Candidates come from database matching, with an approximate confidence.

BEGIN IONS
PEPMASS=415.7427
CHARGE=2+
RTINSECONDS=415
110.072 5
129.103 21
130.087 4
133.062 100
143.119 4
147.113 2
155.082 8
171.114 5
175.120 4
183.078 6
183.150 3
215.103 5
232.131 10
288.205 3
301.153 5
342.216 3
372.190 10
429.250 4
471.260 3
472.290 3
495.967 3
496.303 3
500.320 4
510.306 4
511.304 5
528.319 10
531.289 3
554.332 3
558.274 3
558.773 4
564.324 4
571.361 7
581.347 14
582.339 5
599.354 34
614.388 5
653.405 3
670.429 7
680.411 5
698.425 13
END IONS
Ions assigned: y1 +N 133.062, y2 +V 232.131, b3 +KVN 342.216, b4 +S 429.250, b5 +V 528.319, b6 +A 599.354, b7 +V 698.425, y2-NH3 215.103, y5-H2O 471.260, b5-H2O 510.306, b6-H2O 581.347, b7-H2O 680.411, a5 500.320, a6 571.361, a7 670.429, int. VA-CO 143.119, int. VA 171.114, int. VNS 301.153, int. NSVA 372.190
Candidate peptides:
  KVNSVAVN [99%]
Theoretical neutral mass: 829.4658 Da; Precursor mass error: +6.1 ppm; Bonds covered: 5 of 7; Measured neutral mass: 829.471 Da; Residues whose order the peaks leave open: K1-N3

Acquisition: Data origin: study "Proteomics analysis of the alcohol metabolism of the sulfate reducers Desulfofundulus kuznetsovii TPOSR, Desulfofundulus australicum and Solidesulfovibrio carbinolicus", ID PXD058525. Experimental condition: material: cells; genotype: wild type; treatment: electron donor: ethanol; dose: 20 mM; medium: sulfate basal medium with cobalt and vitamin B12; time: mid-exponential phase. Protease used: trypsin. MS instrument: Orbitrap Exploris 480 | fragmentation: HCD.